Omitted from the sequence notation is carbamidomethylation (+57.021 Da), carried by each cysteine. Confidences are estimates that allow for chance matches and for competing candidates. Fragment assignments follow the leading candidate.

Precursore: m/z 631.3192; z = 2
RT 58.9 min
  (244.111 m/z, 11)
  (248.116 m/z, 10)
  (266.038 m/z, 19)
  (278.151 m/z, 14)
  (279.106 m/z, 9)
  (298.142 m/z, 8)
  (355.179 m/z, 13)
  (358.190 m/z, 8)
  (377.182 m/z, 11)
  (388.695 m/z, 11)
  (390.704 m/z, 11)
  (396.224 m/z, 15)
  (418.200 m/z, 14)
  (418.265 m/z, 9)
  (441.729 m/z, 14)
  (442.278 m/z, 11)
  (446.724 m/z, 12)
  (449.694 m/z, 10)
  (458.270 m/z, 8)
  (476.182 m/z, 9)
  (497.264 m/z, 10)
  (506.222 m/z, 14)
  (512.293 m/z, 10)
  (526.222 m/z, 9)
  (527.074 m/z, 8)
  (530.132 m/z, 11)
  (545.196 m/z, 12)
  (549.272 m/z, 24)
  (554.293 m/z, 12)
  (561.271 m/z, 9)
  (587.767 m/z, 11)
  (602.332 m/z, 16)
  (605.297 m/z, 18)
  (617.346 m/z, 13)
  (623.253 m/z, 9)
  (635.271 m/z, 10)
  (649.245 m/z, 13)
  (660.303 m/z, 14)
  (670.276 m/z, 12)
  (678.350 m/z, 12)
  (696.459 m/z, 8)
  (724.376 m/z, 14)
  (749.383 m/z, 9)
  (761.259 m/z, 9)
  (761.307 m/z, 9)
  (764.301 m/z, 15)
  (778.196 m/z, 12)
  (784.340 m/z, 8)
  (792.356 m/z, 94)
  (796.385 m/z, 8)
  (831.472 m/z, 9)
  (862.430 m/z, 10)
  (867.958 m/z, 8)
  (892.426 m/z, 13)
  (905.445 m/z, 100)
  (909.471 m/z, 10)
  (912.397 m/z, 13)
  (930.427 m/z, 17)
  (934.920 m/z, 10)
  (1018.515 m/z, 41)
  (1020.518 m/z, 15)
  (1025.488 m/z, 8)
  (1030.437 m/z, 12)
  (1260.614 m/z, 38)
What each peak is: 549.27 is y4 | 792.36 is y6 | 905.45 is y7 | 1018.52 is y8 | 244.11 is b2 | 660.30 is y5-H2O
Top candidate: GWLLNEPNYR
Posterior probability: 0.90
Modifications: none
Formula: C58H84N16O16
Monoisotopic mass: 1260.6251 Da
Matched intensity: 29%
Bonds covered: 4 of 9
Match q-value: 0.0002
Protein: Protease 7 (ompT, P58603)
Protein's organism: Escherichia coli
Measured neutral mass: 1260.624 Da
Order not shown by the fragments: G1-W2, N5-E6, P7-R10

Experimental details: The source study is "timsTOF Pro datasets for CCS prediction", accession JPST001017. Sample species: Escherichia coli. Digestion enzyme: trypsin. Instrument used: timsTOF Pro.